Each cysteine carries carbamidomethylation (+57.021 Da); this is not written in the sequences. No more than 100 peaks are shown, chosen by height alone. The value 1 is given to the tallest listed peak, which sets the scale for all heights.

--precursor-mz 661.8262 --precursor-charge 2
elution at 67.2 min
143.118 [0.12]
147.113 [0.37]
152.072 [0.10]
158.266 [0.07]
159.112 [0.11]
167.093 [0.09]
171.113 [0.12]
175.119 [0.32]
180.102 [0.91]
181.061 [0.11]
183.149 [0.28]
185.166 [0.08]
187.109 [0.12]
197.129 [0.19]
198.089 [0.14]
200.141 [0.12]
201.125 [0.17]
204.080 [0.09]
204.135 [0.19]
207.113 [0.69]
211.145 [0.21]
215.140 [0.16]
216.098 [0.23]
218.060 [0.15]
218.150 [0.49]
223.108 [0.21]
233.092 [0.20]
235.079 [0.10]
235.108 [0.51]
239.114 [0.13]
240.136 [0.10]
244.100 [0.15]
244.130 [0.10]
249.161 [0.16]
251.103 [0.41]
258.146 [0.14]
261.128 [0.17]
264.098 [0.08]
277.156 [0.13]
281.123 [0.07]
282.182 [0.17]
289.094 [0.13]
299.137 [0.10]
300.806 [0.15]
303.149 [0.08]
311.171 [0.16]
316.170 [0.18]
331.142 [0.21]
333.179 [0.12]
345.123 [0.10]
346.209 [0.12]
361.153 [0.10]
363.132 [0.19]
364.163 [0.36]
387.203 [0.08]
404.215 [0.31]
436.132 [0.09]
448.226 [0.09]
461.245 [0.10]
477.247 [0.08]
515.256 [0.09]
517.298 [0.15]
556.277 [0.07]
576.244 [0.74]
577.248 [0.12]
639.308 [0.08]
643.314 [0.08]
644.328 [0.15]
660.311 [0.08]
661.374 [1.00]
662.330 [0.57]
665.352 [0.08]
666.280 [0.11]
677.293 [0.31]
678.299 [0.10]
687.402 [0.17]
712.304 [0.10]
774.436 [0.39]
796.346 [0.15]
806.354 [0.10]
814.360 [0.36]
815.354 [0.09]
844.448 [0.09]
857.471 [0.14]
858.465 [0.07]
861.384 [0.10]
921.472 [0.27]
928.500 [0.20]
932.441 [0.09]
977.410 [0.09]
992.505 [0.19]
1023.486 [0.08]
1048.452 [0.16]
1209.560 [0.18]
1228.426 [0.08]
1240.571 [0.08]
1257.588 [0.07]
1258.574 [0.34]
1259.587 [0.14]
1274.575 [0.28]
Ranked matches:
- IGCAM[+15.9949]SGLIADAK 99%
Modifications: oxidation on M5
Elemental formula: C54H95N15O19S2
Error: +0.6 ppm
Cleavages seen: 11 of 12
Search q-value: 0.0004
Source protein: Proteasome subunit alpha type-5 (Psma5, P34064)
Position in protein: 74-86
Cleavage: one end was not made by the enzyme
Matched peaks: y1 at 147.11, y2 at 218.15, y3 at 333.18, y4 at 404.22, y5 at 517.30, y7 at 687.40, y8 at 774.44, y9 at 921.47, y10 at 992.51, y12 at 1209.56, b2 at 171.11, b3 at 331.14, b8 at 806.35, y2-H2O at 200.14, y2-NH3 at 201.13, y9-CH4SO at 857.47, a2 at 143.12, a3 at 303.15, int SGL-H2O at 240.14, int SGL at 258.15, int GCA at 289.09, int AM[+15.9949]SG at 363.13, int GCAM[+15.9949] at 436.13

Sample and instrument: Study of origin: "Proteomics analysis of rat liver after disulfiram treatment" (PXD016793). The sample was obtained from Rattus norvegicus. Sample details: strain: Sprague-Dawley; material: liver; treatment: none (standard diet alone); dose: 0 mg/kg body weight; medium: standard diet; time: 12 weeks. The proteins had been digested by trypsin. The peptide ions were fragmented by HCD; the mass spectrometer was Q Exactive.